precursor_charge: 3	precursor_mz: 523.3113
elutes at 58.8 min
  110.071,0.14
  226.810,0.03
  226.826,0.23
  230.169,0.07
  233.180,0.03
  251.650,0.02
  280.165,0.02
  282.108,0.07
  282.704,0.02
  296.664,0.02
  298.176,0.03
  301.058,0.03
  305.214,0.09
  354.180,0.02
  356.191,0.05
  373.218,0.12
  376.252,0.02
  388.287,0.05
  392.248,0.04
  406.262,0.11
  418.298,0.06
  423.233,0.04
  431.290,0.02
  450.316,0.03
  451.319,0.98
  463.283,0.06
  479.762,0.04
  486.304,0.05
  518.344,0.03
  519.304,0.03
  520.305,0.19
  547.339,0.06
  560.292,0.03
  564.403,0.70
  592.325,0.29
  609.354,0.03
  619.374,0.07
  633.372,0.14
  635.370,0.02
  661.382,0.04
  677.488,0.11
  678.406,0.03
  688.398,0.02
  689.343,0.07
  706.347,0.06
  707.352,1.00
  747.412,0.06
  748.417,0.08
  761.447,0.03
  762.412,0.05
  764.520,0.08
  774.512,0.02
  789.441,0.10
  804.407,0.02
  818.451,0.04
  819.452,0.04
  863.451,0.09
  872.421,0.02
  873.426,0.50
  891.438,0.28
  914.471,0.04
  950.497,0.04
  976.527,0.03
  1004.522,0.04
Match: (tmtpro)-TGEDPSLLK(tmtpro)
How sure: firm
Other possibilities: none close
Elemental formula: C57[13C]14H120N12[15N]4O22 | Monoisotopic mass: 1566.9114 Da | Mass error: +0.4 ppm | Explained intensity: 64% | Backbone bonds with an ion: 8 of 8 | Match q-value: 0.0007 | Protein's organism: Bdellovibrio bacteriovorus | Neutral mass: 1566.912 Da
Annotated peaks: 451.319 = y1 +K(tmtpro), 564.403 = y2 +L, 282.704 = y2 2+, 677.488 = y3 +L, 764.520 = y4 +S, 431.290 = y5 2+ +P, 406.262 = b1 +(tmtpro)-T, 463.283 = b2 +G, 592.325 = b3 +E, 707.352 = b4 +D, 804.407 = b5 +P, 891.438 = b6 +S, 1004.522 = b7 +L, 689.343 = b4-H2O, 873.426 = b6-H2O, 976.527 = a7, 280.165 = int(PSL-H2O), 298.176 = int(PSL), 305.214 = tag ion
Likely co-fragmented peptide: (tmtpro)-SQVSTEFIPTR [z=3] - 373.218 = y3, 486.304 = y4, 520.305 = b2, 619.374 = b3, 633.372 = y5, 762.412 = y6, 950.497 = y8

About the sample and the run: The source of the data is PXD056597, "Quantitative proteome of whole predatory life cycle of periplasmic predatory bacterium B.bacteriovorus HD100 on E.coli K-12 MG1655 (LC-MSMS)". The biological material was derived from Bdellovibrio bacteriovorus HD100. Proteins were subjected to digestion with trypsin. MS used: Orbitrap Fusion Lumos.